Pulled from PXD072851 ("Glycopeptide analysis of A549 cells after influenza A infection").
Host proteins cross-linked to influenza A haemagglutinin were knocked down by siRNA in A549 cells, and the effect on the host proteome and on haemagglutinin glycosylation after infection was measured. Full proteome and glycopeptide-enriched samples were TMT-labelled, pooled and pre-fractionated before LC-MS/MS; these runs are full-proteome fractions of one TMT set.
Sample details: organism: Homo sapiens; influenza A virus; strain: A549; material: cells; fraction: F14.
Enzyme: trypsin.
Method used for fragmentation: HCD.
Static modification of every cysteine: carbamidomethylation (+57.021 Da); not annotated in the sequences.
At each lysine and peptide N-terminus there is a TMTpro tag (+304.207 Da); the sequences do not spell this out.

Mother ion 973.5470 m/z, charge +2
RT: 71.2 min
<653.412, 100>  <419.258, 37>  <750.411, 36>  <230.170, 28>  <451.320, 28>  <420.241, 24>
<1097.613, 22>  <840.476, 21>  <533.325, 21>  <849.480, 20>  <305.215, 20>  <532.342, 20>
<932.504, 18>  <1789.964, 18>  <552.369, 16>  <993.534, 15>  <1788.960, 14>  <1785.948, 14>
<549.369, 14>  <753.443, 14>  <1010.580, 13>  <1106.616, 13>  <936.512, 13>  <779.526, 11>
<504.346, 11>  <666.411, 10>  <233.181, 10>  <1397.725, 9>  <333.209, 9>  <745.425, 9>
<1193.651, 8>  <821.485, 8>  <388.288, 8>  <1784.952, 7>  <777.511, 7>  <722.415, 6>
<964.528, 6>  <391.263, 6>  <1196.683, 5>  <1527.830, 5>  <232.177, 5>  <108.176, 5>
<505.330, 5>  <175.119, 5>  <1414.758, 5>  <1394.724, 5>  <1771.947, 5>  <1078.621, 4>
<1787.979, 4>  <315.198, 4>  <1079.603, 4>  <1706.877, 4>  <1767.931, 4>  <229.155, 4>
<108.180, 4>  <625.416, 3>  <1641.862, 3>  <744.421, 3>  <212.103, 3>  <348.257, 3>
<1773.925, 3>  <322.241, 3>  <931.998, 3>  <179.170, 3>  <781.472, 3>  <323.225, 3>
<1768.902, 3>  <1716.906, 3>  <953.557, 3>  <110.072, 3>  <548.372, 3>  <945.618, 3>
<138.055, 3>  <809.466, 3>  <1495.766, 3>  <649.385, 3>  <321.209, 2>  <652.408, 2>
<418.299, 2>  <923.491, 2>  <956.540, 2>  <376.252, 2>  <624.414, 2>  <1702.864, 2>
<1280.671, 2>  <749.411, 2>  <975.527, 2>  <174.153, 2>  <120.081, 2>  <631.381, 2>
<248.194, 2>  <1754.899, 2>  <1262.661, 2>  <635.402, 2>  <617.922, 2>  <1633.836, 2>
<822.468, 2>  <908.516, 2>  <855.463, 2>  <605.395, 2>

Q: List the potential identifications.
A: NIW[Dioxidation]VSGLSSNTK
Match probability: 90%

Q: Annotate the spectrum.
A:
  305.215 tag ion
  391.263 a1
  419.258 b1
  451.320 y1
  504.346 a2
  532.342 b2
  552.369 y2
  649.385 y3-NH3
  666.411 y3
  722.415 a3
  750.411 b3
  753.443 y4
  821.485 a4
  822.468 y5-H2O
  840.476 y5
  849.480 b4
  908.516 a5
  936.512 b5
  953.557 y6
  975.527 b6-H2O
  993.534 b6
  1010.580 y7
  1078.621 a7
  1079.603 y8-H2O
  1097.613 y8
  1106.616 b7
  1193.651 b8
  1196.683 y9
  1262.661 b9-H2O
  1280.671 b9
  1394.724 b10
  1397.725 y10-NH3
  1414.758 y10
  1495.766 b11
  1527.830 y11

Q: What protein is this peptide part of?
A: SAFB-like transcription modulator (SLTM, Q9NWH9, Homo sapiens), residues 385 to 396.